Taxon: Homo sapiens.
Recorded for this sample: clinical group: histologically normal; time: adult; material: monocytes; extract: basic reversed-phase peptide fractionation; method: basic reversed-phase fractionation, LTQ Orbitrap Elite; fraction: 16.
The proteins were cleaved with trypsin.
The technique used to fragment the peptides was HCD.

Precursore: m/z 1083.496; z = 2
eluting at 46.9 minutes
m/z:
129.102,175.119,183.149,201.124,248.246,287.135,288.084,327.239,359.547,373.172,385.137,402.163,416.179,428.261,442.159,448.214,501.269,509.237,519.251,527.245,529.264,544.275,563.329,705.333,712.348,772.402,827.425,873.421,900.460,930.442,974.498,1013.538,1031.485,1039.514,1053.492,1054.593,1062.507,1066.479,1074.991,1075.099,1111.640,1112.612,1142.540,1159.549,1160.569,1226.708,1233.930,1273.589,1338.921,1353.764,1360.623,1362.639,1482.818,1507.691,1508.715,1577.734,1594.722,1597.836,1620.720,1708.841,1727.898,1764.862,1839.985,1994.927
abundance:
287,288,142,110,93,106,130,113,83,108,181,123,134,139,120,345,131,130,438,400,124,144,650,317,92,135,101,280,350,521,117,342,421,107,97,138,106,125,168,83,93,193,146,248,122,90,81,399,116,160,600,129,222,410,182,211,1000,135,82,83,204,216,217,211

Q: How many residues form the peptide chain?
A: 20 residues in total.

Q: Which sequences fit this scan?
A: (+43.01)-KDDGISFSNQTGPAWAGSER, probability 99%

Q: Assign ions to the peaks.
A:
y1 175.119
y4 448.214
y5 519.251
y6 705.333
y8 873.421
y9 930.442
y10 1031.485
y11 1159.549
y12 1273.589
y13 1360.623
y14 1507.691
y15 1594.722
b2 287.135
b3 402.163
b3-NH3 385.137
b4-NH3 442.159
p-NH3(2+) 1074.991
int IS 201.124
int DDG 288.084
int DGIS 373.172
Apparently also in the isolation window: KVVIEDEQLVLGASQEPVGR/2 at m/z 1083.59, with b3 327.239, y4 428.261, y10 1013.538, y11 1112.612